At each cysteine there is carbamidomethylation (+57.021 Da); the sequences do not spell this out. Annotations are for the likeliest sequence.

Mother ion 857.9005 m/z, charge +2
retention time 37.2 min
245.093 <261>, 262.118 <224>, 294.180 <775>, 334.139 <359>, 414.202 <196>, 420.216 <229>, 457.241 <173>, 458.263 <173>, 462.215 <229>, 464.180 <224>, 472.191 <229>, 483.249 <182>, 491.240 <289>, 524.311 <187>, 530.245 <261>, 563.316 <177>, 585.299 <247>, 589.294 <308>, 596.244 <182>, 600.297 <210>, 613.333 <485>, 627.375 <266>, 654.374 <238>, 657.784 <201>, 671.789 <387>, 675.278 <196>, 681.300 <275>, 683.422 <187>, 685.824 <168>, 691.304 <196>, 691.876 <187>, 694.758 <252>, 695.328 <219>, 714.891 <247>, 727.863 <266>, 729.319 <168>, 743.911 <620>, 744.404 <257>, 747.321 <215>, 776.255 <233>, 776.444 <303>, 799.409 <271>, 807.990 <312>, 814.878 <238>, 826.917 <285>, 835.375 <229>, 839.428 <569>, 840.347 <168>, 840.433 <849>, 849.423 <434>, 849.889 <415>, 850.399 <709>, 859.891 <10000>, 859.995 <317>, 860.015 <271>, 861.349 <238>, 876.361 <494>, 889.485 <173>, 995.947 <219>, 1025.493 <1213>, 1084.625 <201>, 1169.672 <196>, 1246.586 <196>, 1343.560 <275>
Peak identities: {"b(2)-NH3": 245.093, "b(2)": 262.118, "y(2)": 294.180, "y(7)^2": 420.216, "y(3)": 457.241, "y(5)": 613.333, "b(7)-H2O": 729.319, "b(7)": 747.321, "y(7)": 839.428, "b(8)": 876.361, "y(9)": 1025.493}
Top hit: FNLDAEGEPEGVYFK (99%)
PTMs: none
Calculated mass: 1713.7886 Da
Bonds covered: 7 of 14
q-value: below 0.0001

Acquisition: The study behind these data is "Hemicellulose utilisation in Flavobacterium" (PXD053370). Origin (species): Flavobacterium sp. F52. The sample: material: whole cells; medium: minimal A medium with glucose. Digestion enzyme: trypsin. The measurements were made on Orbitrap Fusion.